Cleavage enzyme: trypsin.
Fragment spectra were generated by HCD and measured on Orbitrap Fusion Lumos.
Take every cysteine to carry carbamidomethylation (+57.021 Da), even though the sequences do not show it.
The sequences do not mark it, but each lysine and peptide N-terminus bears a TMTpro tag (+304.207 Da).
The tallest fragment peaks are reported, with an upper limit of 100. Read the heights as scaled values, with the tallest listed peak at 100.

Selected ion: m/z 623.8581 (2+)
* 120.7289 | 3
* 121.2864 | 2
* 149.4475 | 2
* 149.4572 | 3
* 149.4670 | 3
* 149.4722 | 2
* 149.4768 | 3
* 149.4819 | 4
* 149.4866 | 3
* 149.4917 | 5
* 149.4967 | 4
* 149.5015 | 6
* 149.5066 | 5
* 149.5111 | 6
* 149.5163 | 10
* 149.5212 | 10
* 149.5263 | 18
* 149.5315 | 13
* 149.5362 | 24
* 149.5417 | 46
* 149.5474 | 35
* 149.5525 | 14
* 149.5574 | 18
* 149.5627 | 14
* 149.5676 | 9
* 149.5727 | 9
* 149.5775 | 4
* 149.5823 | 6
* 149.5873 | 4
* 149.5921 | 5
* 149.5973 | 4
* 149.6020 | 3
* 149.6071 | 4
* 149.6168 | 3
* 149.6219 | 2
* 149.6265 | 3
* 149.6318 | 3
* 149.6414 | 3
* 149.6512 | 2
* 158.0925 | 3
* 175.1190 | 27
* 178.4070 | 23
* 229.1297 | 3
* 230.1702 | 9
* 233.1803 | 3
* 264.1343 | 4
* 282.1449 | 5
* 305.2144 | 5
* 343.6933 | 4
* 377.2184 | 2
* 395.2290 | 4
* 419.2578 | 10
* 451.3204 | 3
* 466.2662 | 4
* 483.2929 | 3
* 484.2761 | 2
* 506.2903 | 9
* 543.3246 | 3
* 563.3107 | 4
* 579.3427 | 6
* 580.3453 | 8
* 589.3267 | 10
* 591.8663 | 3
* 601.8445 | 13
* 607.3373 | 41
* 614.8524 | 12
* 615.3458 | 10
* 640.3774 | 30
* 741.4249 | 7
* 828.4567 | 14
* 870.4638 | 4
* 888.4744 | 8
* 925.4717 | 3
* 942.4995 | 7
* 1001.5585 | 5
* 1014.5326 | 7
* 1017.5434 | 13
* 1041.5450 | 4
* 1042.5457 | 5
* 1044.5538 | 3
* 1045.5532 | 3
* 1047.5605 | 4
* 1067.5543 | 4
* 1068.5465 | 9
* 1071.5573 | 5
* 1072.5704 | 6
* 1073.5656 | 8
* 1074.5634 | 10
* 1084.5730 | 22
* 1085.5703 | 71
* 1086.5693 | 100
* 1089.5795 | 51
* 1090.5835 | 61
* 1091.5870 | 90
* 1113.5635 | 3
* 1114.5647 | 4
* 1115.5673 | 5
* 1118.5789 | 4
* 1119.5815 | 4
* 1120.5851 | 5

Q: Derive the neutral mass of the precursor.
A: 1245.702 Da, obtained as 2 × (m/z − 1.00728).

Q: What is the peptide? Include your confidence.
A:
1. NSTPPSLAR (almost certain)

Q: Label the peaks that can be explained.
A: 175.1190 -> y1 +R, 543.3246 -> y5, 640.3774 -> y6 +P, 741.4249 -> y7 +T, 828.4567 -> y8 +S, 419.2578 -> b1 +N, 506.2903 -> b2 +S, 607.3373 -> b3 +T, 888.4744 -> b6 +PPS, 1001.5585 -> b7 +L, 158.0925 -> y1-NH3, 229.1297 -> y2-NH3, 589.3267 -> b3-H2O, 870.4638 -> b6-H2O, 579.3427 -> a3, 614.8524 -> parent-H2O++, 615.3458 -> parent-NH3++, 305.2144 -> tag ion

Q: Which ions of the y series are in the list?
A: y1, y5, y6, y7 and y8.